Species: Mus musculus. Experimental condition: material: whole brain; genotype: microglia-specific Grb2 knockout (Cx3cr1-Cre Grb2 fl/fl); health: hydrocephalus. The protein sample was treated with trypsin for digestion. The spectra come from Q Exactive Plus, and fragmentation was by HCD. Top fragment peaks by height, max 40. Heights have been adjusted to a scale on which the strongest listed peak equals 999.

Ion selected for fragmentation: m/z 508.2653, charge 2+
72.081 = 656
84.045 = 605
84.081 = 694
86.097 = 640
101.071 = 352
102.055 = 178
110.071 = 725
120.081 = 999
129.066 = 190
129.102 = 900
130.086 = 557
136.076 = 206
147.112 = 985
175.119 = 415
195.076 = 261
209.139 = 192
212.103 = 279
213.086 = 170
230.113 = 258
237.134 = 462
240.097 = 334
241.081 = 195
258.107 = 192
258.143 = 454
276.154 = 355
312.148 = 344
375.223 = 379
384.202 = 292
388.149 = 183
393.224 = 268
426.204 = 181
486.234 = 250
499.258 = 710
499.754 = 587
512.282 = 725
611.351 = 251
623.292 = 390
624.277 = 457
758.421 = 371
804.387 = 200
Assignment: QEFVHVEK
How sure: 99%
Calculated mass: 1014.5134 Da | Precursor error: +2.6 ppm | Matched intensity: 84% | Backbone bonds with an ion: 6 of 7 | Protein match: ArfGAP with dual PH domains 1 (Adap1, E9PY16) | Residues: 116-123 | Taxon: Mus musculus | Residues the ladder does not order: Q1-E2
Fragment ions: 147.112 -> y(1); 276.154 -> y(2); 375.223 -> y(3); 512.282 -> y(4); 611.351 -> y(5); 758.421 -> y(6); 258.107 -> b(2); 129.102 -> y(1)-H2O; 130.086 -> y(1)-NH3; 258.143 -> y(2)-H2O; 240.097 -> b(2)-H2O; 241.081 -> b(2)-NH3; 388.149 -> b(3)-NH3; 486.234 -> b(4)-H2O; 623.292 -> b(5)-H2O; 624.277 -> b(5)-NH3; 312.148 -> b(5)-H2O++; 426.204 -> b(7)-H2O++; 101.071 -> a(1); 230.113 -> a(2); 499.258 -> precursor-H2O++; 499.754 -> precursor-NH3++; 209.139 -> internal VH-CO; 237.134 -> internal VH; 384.202 -> internal FVH; 72.081 -> immonium V; 84.045 -> immonium E-H2O; 84.081 -> immonium K-NH3; 102.055 -> immonium E; 110.071 -> immonium H; 120.081 -> immonium F